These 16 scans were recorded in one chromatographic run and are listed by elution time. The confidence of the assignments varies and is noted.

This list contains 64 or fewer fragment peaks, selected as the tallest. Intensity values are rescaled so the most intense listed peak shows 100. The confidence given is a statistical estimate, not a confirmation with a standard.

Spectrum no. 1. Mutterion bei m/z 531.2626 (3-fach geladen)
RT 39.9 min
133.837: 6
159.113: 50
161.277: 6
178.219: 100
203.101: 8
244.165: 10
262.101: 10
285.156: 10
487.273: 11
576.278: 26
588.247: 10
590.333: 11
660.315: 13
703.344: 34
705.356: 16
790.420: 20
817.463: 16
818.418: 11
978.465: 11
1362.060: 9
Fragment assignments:
590.333	y(4)
705.356	y(5)
978.465	y(7)
703.344	y(11)^2+
159.113	a(2)
588.247	internal PTTQC[Carbamidomethyl]
Match: SVPTTQC[Carbamidomethyl]LDNSK[GG]K
Assignment confidence: likely
Lower-ranked matches: SVPTTQC[Carbamidomethyl]LDNSKK[GG], long shot
The peaks do not settle the modification site.

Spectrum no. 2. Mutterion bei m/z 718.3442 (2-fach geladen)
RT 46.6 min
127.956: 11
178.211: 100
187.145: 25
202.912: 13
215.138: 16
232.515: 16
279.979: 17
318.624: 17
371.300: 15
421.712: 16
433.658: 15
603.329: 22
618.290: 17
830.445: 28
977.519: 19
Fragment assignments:
603.329	y(4)
830.445	y(6)
977.519	y(7)
Match: AEEEFNIEK[GG]GR
Assignment confidence: very likely
Lower-ranked matches: none close

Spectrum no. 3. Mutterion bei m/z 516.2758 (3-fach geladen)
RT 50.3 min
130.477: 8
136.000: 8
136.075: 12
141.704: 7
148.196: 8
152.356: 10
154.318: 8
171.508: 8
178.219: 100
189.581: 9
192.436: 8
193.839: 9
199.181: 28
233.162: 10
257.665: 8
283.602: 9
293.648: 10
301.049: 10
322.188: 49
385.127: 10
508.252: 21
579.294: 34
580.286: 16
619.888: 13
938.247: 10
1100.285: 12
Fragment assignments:
322.188	y(2)
508.252	y(4)
579.294	y(5)
136.075	immonium Y
Match: LQHYAK[GG]IAADFR
Assignment confidence: very likely
Lower-ranked matches: none close

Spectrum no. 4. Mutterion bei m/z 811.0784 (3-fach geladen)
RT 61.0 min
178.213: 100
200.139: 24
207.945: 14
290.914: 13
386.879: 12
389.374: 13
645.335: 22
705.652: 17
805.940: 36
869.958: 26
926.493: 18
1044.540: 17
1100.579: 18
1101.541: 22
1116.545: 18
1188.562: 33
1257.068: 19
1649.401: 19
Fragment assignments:
645.335	y(6)
1101.541	y(10)
1188.562	y(11)
1116.545	y(19)^2+
200.139	b(2)
Match: AKPDFK[GG]ELTVSNNDINEAGVR
Assignment confidence: toss-up
Lower-ranked matches: none close

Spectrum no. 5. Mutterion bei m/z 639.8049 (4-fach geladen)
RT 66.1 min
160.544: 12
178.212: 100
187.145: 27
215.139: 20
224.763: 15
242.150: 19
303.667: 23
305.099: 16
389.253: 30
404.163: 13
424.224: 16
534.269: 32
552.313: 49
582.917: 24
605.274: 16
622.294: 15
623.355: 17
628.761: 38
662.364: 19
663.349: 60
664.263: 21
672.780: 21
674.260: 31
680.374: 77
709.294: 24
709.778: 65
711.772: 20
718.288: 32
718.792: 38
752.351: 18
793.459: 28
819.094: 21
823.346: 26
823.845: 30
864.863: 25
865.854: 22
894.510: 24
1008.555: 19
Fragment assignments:
389.253	y(2)
552.313	y(3)
680.374	y(4)
793.459	y(5)
894.510	y(6)
1008.555	y(7)
718.288	b(11)^2+
662.364	y(4)-18
663.349	y(4)-17
674.260	b(10)-17^2+
709.294	b(11)-18^2+
709.778	b(11)-17^2+
823.346	b(13)-17^2+
187.145	internal TL-28
215.139	internal TL
242.150	internal LQ
534.269	internal QYK[GG]
718.792	b(11)^2+ iso1
823.845	b(13)-17^2+ iso1
Match: QHQTMMHYFC[Carbamidomethyl]ALNTLQYK[GG]K
Assignment confidence: very likely
Lower-ranked matches: none close

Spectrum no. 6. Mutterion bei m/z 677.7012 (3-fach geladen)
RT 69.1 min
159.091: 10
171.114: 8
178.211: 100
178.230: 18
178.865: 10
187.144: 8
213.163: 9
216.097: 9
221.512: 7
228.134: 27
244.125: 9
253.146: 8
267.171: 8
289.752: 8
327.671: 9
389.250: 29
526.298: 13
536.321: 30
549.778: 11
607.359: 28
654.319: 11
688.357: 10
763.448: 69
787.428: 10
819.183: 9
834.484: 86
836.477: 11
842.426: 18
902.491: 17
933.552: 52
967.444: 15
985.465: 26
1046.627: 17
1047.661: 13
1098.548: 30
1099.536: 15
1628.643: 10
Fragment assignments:
389.250	y(2)
536.321	y(3)
607.359	y(4)
763.448	y(6)
834.484	y(7)
933.552	y(8)
1046.627	y(9)
902.491	y(17)^2+
228.134	b(2)
526.298	b(6)
985.465	b(10)
1098.548	b(11)
967.444	b(10)-18
171.114	internal VA
216.097	internal SQ
Match: VQGGALEDSQLVAGVAFK[GG]K
Assignment confidence: near certain
Lower-ranked matches: none close

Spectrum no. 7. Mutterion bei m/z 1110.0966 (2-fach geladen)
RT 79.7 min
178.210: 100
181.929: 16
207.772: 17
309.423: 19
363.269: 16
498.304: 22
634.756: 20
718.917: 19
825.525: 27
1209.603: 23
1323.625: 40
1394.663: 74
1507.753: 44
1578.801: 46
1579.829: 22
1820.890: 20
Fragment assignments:
1209.603	y(10)
1323.625	y(11)
1394.663	y(12)
1507.753	y(13)
1578.801	y(14)
825.525	b(7)
498.304	internal LAK[GG]A
Match: TLLAK[GG]AIANEC[Carbamidomethyl]QANFISIK
Assignment confidence: very likely
Lower-ranked matches: none close

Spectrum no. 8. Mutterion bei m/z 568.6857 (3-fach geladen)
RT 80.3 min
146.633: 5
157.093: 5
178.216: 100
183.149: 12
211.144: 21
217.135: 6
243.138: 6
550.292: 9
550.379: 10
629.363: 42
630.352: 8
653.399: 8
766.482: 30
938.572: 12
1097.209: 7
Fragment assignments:
629.363	y(6)
938.572	y(9)
653.399	b(5)
766.482	b(6)
Match: LK[GG]LPSIPLVPVSAQK
Assignment confidence: toss-up
Lower-ranked matches: none close

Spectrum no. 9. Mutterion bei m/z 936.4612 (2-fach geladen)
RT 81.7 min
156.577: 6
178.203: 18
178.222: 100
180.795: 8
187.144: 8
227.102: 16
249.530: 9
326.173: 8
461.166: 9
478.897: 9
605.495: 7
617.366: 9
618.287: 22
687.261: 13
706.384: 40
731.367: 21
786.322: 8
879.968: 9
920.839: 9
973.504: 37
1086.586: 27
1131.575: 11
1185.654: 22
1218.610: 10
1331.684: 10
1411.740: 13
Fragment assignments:
618.287	y(5)
731.367	y(6)
973.504	y(7)
1086.586	y(8)
1185.654	y(9)
1411.740	y(11)
706.384	y(11)^2+
461.166	b(4)
687.261	b(6)
786.322	b(7)
227.102	internal PE
326.173	internal PEV
Match: [Gln->pyro-Glu]-QDFSPEVLK[GG]LANEER
Assignment confidence: very likely
Lower-ranked matches: none close

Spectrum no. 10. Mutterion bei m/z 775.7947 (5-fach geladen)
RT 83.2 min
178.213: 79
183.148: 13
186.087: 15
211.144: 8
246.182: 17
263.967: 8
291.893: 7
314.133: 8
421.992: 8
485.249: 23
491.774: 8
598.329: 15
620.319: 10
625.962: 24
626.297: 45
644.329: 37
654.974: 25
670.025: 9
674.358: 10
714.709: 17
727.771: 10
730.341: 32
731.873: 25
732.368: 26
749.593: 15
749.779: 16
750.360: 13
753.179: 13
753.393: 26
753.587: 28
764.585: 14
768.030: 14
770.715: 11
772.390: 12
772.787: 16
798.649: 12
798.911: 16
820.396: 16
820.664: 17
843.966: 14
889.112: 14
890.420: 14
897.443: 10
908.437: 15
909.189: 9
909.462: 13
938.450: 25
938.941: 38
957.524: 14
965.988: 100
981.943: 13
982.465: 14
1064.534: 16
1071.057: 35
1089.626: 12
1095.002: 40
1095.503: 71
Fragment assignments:
246.182	y(2)
620.319	y(10)^2+
938.450	y(16)^2+
625.962	y(16)^3+
981.943	y(17)^2+
654.974	y(17)^3+
1095.002	y(19)^2+
730.341	y(19)^3+
768.030	y(20)^3+
889.112	y(23)^3+
485.249	b(4)
598.329	b(5)
897.443	b(8)
674.358	b(12)^2+
843.966	b(15)^2+
772.390	precursor-17^5+
314.133	internal PDT
626.297	y(16)^3+ iso1
1095.503	y(19)^2+ iso1
Match: GGQK[GG]ISPDTVLHLILPESPGSHEESREYSLEEVK
Assignment confidence: very likely
Lower-ranked matches: none close

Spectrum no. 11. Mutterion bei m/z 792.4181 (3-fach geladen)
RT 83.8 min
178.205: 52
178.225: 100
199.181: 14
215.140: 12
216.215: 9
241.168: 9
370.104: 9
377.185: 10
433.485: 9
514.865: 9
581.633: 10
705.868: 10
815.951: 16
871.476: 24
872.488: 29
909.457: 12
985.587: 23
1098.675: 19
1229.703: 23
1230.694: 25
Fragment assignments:
872.488	y(6)
985.587	y(7)
1098.675	y(8)
1229.703	y(9)
815.951	y(14)^2+
871.476	y(15)-17^2+
215.140	a(2)
Match: EIC[Carbamidomethyl]TIQSSGGIMLLK[GG]DQVLR
Assignment confidence: very likely
Lower-ranked matches: none close

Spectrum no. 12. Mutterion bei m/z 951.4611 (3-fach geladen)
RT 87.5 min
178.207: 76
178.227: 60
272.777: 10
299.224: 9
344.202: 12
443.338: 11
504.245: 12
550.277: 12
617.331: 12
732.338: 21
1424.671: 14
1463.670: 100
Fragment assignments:
1463.670	y(11)
732.338	y(11)^2+
504.245	b(5)
617.331	b(6)
Match: GVFEAIVDQSPFVPEETMEEQK[GG]TK
Assignment confidence: toss-up
Lower-ranked matches: none close

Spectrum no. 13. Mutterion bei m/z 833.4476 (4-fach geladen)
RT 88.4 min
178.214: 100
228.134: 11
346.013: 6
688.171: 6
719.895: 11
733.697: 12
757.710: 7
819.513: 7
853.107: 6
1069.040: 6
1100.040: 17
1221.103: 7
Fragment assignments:
719.895	y(13)^2+
1100.040	y(19)^2+
733.697	y(19)^3+
228.134	b(2)
Match: LNLPINIIGLAPLC[Carbamidomethyl]ENM[Oxidation]PSGK[GG]ANKPGDVVR
Assignment confidence: toss-up
Lower-ranked matches: LNLPINIIGLAPLC[Carbamidomethyl]ENM[Oxidation]PSGKANK[GG]PGDVVR, long shot
The peaks do not settle the modification site.

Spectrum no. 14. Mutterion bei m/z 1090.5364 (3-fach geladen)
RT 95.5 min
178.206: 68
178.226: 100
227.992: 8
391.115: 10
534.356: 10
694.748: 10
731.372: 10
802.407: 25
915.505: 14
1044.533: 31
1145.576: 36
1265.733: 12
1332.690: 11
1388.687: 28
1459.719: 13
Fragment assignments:
731.372	y(6)
802.407	y(7)
915.505	y(8)
1044.533	y(9)
1145.576	y(10)
1388.687	y(12)
1459.719	y(13)
1265.733	b(11)
Match: GLEQLK[GG]AQLVAGDDEEAGWTELAEQEVAR
Assignment confidence: very likely
Lower-ranked matches: none close

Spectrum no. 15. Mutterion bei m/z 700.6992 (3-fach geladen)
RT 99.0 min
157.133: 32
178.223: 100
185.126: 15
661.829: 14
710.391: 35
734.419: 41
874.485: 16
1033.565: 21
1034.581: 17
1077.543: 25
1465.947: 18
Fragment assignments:
734.419	y(5)
1033.565	y(8)
185.126	b(2)
157.133	a(2)
Match: AIFDQLMTFGIEPFK[GG]TK
Assignment confidence: toss-up
Lower-ranked matches: AIFDQLMTFGIEPFKTK[GG], long shot
The peaks do not settle the modification site.

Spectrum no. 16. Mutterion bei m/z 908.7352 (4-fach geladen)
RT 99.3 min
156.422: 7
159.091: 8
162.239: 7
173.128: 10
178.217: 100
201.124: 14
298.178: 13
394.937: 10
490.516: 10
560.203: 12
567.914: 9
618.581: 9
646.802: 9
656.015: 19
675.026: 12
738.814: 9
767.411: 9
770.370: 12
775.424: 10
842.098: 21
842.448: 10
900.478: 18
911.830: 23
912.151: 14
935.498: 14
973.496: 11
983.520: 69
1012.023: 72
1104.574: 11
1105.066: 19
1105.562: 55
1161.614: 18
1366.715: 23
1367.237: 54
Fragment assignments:
983.520	y(18)^2+
656.015	y(18)^3+
1012.023	y(19)^2+
675.026	y(19)^3+
1105.066	y(20)^2+
1161.614	y(21)^2+
1366.715	y(25)^2+
201.124	b(2)
900.478	b(8)
770.370	b(7)-17
173.128	a(2)
298.178	internal IPS
159.091	immonium W
Match: SLLETNEIPSLILWGPPGC[Carbamidomethyl]GK[GG]TTLAHIIASNSK
Assignment confidence: toss-up
Lower-ranked matches: SLLETNEIPSLILWGPPGC[Carbamidomethyl]GKTTLAHIIASNSK[GG], long shot
The peaks do not settle the modification site.

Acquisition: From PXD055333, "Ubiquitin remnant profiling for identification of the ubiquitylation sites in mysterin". The analysed material came from Homo sapiens. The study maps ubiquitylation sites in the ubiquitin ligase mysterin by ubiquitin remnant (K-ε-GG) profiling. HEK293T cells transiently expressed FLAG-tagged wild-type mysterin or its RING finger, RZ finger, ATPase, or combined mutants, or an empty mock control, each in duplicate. Experimental condition: strain: HEK293T; material: cells; genotype: mysterin wild type overexpression; extract: K-ε-GG ubiquitin remnant peptide enrichment. Protein cleavage by trypsin. MS instrument: Orbitrap Fusion Lumos | fragmentation: HCD.